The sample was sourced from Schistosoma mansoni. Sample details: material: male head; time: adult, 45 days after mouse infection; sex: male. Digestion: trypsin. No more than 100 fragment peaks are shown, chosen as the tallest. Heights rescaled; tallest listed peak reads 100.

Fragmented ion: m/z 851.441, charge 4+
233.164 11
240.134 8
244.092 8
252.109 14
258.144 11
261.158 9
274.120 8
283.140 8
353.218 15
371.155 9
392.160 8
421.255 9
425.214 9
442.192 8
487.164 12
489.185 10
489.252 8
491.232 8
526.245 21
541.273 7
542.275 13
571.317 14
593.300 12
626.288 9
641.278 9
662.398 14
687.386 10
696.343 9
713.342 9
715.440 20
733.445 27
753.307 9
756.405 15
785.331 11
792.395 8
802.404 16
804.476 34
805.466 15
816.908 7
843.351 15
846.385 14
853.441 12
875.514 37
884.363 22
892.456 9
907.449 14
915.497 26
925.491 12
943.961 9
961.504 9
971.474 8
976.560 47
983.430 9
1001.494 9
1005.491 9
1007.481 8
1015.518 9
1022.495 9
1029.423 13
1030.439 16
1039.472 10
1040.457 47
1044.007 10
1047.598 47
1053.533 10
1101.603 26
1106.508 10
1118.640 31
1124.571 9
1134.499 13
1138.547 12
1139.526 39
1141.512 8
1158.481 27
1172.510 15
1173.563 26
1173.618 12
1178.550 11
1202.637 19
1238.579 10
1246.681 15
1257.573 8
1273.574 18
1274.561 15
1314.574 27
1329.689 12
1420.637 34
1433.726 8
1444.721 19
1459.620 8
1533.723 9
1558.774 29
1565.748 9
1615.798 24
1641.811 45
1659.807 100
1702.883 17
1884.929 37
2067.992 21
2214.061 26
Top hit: HNVNLLNRPDGVDNTPGAGSGAGAAATAAAQLFVR
ID confidence: 90%
Modified residues: none; Monoisotopic mass: 3401.7189 Da; Bonds covered: 19 of 34; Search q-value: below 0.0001; Source protein: ANK_REP_REGION domain-containing protein (A0A3Q0KJ74); Order not fixed by the main ion series: H1-N2, V3-D10, G11-V12, P16-G17, S20-A22, Q31-L32, F33-R35
Peak annotations:
b2 252.11
int(PGAG) 283.14
y3 421.26
y5 662.40
y6 733.45
y7 804.48
y8 875.51
b17++ 907.45
b19++ 971.47
y9 976.56
y10 1047.60
y11-NH3 1101.60
y11 1118.64
b10 1173.62
b25++ 1178.55
y13 1246.68
b12 1329.69
b13 1444.72
b14 1558.77
b15-H2O 1641.81
b15 1659.81
b18 1884.93
b21-H2O 2067.99
b23 2214.06